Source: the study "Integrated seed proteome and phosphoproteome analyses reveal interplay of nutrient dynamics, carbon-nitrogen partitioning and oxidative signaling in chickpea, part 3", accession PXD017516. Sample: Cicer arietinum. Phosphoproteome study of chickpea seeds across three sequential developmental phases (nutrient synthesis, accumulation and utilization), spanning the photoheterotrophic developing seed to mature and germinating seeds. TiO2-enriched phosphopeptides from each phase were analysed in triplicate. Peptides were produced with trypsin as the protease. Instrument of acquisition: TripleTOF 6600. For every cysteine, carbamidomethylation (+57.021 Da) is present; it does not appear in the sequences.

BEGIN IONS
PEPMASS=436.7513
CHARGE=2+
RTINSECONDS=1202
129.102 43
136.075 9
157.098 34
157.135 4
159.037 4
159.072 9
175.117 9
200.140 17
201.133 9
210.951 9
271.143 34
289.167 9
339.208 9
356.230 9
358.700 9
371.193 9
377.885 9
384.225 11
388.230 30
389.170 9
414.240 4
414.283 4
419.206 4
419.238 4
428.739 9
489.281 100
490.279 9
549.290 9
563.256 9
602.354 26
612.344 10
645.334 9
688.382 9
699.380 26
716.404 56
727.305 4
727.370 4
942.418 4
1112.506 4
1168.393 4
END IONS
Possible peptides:
1) GVNLTVNR (prob. 99%)
Formula: C36H65N13O12 | Monoisotopic mass: 871.4876 Da | Error: +0.6 ppm | Matched intensity: 67% | Bonds covered: 6 of 7 | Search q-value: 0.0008 | Protein: ABC transporter I family member 6, chloroplastic (LOC101502889, A0A1S2YF54) | Position in protein: 60-67 | Taxon: Cicer arietinum | Precursor neutral mass: 871.488 Da | Order not shown by the fragments: G1-V2
Peak identities: a2 = 129.102 | b2 = 157.098 | y1 = 175.117 | b3 = 271.143 | y2 = 289.167 | a4 = 356.230 | y6(2+) = 358.700 | b4 = 384.225 | y3 = 388.230 | y4 = 489.281 | y5 = 602.354 | y6-17 = 699.380 | y6 = 716.404